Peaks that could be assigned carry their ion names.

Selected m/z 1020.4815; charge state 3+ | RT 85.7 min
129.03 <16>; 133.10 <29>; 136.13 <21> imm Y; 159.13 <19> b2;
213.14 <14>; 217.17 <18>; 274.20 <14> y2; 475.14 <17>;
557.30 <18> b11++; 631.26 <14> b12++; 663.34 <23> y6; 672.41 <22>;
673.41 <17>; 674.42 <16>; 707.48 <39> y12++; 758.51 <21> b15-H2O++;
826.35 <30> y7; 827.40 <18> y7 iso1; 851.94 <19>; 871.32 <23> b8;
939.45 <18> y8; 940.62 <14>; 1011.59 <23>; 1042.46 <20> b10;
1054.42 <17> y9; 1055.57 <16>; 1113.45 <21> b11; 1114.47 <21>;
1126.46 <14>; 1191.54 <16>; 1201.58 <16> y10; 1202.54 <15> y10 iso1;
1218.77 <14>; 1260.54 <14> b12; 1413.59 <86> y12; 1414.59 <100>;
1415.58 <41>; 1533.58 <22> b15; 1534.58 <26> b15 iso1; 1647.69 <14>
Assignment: GTQDARELGNAFSADIPDFDLYSSNTVR
Confidence: confident, 99%
Modifications: none
Precursor error: -1.4 ppm
Share of listed intensity explained: 53%
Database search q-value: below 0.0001
Neutral mass: 3058.423 Da

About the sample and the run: The digest was prepared with trypsin. Instrument: Orbitrap Fusion (fragmentation by HCD). Low-resolution MS/MS; allow 0.5 m/z on fragment masses.